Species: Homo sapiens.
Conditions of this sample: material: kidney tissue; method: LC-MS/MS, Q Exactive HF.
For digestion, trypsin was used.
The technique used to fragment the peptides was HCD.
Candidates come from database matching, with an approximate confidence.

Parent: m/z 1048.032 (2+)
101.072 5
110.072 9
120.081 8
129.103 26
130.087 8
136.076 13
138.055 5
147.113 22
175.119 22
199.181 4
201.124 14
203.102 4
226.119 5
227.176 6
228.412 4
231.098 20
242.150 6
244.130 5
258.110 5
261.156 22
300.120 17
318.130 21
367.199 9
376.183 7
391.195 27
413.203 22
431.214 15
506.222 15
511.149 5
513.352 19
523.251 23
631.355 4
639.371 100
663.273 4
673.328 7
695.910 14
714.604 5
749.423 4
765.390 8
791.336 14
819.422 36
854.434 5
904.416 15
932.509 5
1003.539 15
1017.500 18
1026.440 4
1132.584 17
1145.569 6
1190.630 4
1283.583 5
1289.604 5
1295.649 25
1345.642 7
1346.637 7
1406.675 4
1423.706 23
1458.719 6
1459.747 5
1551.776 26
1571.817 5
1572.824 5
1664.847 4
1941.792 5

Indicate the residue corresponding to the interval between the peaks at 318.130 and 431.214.
The residue mass of leucine or isoleucine (L/I) is 113.084, which matches the gap of 113.084.

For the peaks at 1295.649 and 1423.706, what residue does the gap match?
For a gap of 128.057, the match is glutamine (Q), with residue mass 128.059.

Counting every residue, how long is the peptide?
Its length is 18 residues.

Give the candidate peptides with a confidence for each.
TESLIQQYEAISLLN[+0.9840]SER (99%)

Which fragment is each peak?
101.07 imm Q, 136.08 imm Y, 175.12 y1, 199.18 internal LI-CO, 201.12 internal SL, 203.10 a2, 227.18 internal LI, 231.10 b2, 242.15 internal IQ, 300.12 b3-H2O, 318.13 b3, 391.20 y3, 413.20 b4-H2O, 431.21 b4, 506.22 y4, 819.42 y7, 932.51 y8, 1003.54 y9, 1132.58 y10, 1295.65 y11, 1346.64 b12-NH3, 1406.68 y12-NH3, 1423.71 y12, 1459.75 b13-NH3, 1551.78 y13, 1571.82 b14-H2O, 1572.82 b14-NH3, 1664.85 y14

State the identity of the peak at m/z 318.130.
m/z 318.130 is identified as b3, representing the first 3 residues (TES), charge 1+.

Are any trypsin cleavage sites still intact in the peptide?
The peptide contains none.